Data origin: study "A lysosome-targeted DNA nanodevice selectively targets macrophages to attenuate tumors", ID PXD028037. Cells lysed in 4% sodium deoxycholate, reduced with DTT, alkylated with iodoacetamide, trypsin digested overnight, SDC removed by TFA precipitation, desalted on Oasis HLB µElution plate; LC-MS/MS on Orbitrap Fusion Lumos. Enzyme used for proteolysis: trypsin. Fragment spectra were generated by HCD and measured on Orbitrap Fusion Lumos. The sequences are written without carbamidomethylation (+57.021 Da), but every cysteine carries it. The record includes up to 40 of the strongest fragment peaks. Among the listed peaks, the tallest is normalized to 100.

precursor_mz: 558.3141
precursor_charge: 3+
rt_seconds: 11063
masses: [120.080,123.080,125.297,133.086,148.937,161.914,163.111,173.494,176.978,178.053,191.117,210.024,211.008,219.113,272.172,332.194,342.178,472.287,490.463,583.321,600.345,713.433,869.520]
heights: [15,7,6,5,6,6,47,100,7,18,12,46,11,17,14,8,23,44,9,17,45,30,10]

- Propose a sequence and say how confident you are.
  AFLEELTGVLQSLPR (99%)

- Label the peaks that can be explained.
  120.080 [F immonium], 191.117 [a2+], 219.113 [b2+], 272.172 [y2+], 332.194 [b3+], 472.287 [y4+], 583.321 [y5-NH3+], 600.345 [y5+], 713.433 [y6+], 869.520 [y8+]

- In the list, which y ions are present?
  y2, y4, y5, y6 and y8.